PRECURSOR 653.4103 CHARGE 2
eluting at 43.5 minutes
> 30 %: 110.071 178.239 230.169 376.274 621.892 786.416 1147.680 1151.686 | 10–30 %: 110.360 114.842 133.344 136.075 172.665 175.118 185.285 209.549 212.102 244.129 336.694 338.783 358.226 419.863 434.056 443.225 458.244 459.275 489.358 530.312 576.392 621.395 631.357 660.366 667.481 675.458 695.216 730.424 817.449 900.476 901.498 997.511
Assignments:
whole tag 230.17
ATA internal 244.13
b2 358.23
y1 376.27
b3 459.28
y2 489.36
b4 530.31
y3 576.39
b5 631.36
y4 675.46
b6 730.42
b7 817.45
Leading candidate: [TMT6plex]-GATATVSLK[TMT6plex] - 99%
Molecular formula: C52[13C]8H106N12[15N]2O17; Calculated monoisotopic mass: 1304.8069 Da; Error: -0.7 ppm; Explained intensity: 33%; Bonds covered: 7 of 8; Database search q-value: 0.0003; Protein match: P-type domain-containing protein (MGAM, A0ABI7Z024); Organism: Felis catus; Observed mass: 1304.806 Da; Stretches of unproven order: G1-A2

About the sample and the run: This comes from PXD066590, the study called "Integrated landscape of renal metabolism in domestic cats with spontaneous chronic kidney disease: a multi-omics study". Sample source (organism): Felis catus. Sample conditions: material: kidney cortex. Digested with trypsin. Spectra from Orbitrap Fusion Lumos.